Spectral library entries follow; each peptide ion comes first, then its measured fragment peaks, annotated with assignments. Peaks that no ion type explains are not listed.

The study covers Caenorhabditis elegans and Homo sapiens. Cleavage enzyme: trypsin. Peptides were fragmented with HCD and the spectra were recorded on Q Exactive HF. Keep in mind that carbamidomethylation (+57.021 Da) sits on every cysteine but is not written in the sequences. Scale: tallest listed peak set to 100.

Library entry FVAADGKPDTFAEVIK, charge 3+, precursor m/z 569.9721
120.081 100 immonium F
129.102 59 y1-H2O+
130.086 13 y1-NH3+
143.082 7 internal AA
143.118 6 internal VA-CO
147.113 22 y1+
171.113 4 internal VA
173.092 2 internal AE-CO
185.092 4 internal PD-CO
186.124 21 internal GK
201.087 5 internal AE
213.087 2 internal PD
219.149 66 a2+
244.093 5 internal ADG
247.144 16 b2+
258.109 4 internal AAD
260.197 10 y2+
301.151 6 internal DGK
314.135 4 internal PDT
315.129 4 internal AADG
357.175 3 internal VAAD
359.264 3 y3+
449.202 3 internal TFAE
461.203 2 internal PDTF
488.309 4 y4+
504.248 3 b5+
510.272 3 y9++
532.238 5 internal PDTFA
559.342 2 y5+
574.321 3 y10++
602.831 2 y11++
660.349 2 y12++
661.278 11 internal PDTFAE
706.413 2 y6+
731.377 5 y14++
807.458 3 y7+
1001.526 2 y9-H2O+
1019.541 30 y9+
Match probability: 99%

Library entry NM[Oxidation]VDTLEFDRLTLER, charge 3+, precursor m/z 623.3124
158.092 12 y1-NH3+
175.119 91 y1+
198.088 20 b2-CH4SO+
245.058 11 b2-NH3+
262.086 51 b2+
394.244 51 y6++
525.290 28 y8++
589.813 26 y9++
631.376 10 y5+
646.355 25 y10++
696.879 77 y11++
745.386 22 y12-H2O++
754.394 100 y12++
803.929 69 y13++
Match probability: 99%

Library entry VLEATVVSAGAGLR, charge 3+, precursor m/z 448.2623
102.055 13 immonium E
112.088 9 immonium R-NH3
157.109 5 y1-H2O+
158.092 20 y1-NH3+
175.119 84 y1+
185.165 48 a2+
213.160 27 b2+
216.099 7 internal SAG
271.176 25 y2-NH3+
284.125 21 internal EAT-H2O
288.205 12 y2+
302.136 6 internal EAT
314.172 6 internal LEA
328.199 9 y3-NH3+
342.205 9 b3+
345.225 36 y3+
416.262 13 y4+
456.254 7 y5-NH3+
473.283 100 y5+
496.278 26 b5-H2O+
514.288 10 b5+
544.321 40 y6+
595.347 17 b6-H2O+
631.353 94 y7+
730.421 19 y8+
Match probability: 99%

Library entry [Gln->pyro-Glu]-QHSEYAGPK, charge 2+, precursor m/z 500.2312
70.066 29 immonium P
84.045 7 a1+
84.081 25 immonium K-NH3
101.071 4 immonium Q
101.108 4 immonium K
102.056 5 immonium E
110.072 35 immonium H
127.087 8 internal GP-CO
129.102 33 y1-H2O+
130.087 11 y1-NH3+
136.076 10 immonium Y
147.113 30 y1+
155.082 8 internal GP
217.082 6 internal SE
221.103 100 a2+
226.156 15 y2-H2O+
244.166 45 y2+
249.098 94 b2+
283.176 4 y3-H2O+
301.187 45 y3+
318.119 5 b3-H2O+
336.130 24 b3+
372.224 23 y4+
380.145 5 internal SEY
435.707 3 y8-H2O++
437.177 4 a4+
444.714 5 y8++
447.161 13 b4-H2O+
465.172 20 b4+
491.225 29 parent-H2O++
535.289 16 y5+
600.242 4 a5+
610.223 7 b5-H2O+
628.235 9 b5+
646.314 3 y6-H2O+
699.273 4 b6+
738.289 4 b7-H2O+
751.363 51 y7+
Match probability: 99%

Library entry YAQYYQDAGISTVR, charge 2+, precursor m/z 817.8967
136.076 100 immonium Y
175.119 54 y1+
207.113 34 a2+
235.107 26 b2+
242.151 8 internal AGI
244.092 13 internal DAG
363.167 43 b3+
375.234 7 y3+
462.265 17 y4+
526.230 11 b4+
632.371 20 y6+
691.834 14 y12-H2O++
703.411 39 y7+
800.413 10 y8-H2O+
946.500 39 y9+
1109.568 54 y10+
1272.626 41 y11+
1383.660 8 y12-NH3+
Match probability: 99%

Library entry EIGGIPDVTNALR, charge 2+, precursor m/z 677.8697
102.056 13 a1+
158.092 4 y1-NH3+
175.119 30 y1+
215.139 42 a2+
225.123 11 b2-H2O+
228.134 17 internal IGG
243.134 14 b2+
282.146 25 b3-H2O+
288.203 6 y2+
300.157 6 b3+
312.156 6 internal PDV
329.181 4 a4+
339.166 17 b4-H2O+
357.176 24 b4+
359.240 24 y3+
443.244 12 y8++
574.332 6 y5+
673.402 25 y6+
788.428 7 y7+
868.455 5 y8-NH3+
885.480 100 y8+
1112.611 15 y11+
Match probability: 99%